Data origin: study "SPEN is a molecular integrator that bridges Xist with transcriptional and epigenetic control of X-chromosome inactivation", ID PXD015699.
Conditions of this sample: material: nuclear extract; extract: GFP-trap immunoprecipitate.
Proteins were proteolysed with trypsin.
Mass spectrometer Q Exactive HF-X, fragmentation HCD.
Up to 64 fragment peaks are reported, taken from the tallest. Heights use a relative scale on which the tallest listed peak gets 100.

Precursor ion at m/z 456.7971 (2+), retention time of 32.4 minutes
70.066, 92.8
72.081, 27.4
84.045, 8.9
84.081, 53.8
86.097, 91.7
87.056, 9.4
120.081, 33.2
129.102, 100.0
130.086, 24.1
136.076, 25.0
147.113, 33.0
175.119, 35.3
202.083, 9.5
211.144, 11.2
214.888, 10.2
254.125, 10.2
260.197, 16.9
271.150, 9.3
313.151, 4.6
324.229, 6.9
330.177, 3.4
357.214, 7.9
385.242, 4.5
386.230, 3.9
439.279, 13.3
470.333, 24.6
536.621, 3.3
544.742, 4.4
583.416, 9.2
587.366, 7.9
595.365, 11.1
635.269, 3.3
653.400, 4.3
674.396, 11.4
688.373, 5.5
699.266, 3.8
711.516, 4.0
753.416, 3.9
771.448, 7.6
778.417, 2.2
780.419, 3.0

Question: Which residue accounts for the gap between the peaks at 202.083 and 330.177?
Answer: A residue mass of 128.095, that of lysine (K), matches the observed gap of 128.094.

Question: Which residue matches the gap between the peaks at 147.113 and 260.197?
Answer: The residue matching the gap of 113.084 is leucine or isoleucine (L/I), residue mass 113.084.

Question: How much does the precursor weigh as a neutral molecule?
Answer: Take the m/z, subtract 1.00728, multiply what remains by 2, and you get 911.580 Da.

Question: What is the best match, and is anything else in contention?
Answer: SNKIPLLK 0.99

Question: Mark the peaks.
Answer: 147.11 y1 +K, 260.20 y2 +L, 470.33 y4 +PL, 583.42 y5 +I, 711.52 y6 +K, 202.08 b2 +SN, 330.18 b3 +K, 653.40 b6 +IPL, 129.10 y1-H2O, 130.09 y1-NH3, 313.15 b3-NH3, 211.14 int IP, 324.23 int IPL, 70.07 imm P, 84.08 imm K-NH3, 86.10 imm L/I, 87.06 imm N

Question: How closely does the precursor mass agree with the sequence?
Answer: Calc. m/z 456.7975, error -0.8 ppm.

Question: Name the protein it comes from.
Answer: Zinc finger protein 106 (Znf106, O88466), residues 462 to 469 (shared; other genes: 1).

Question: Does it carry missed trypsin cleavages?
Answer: 1 missed, following K3.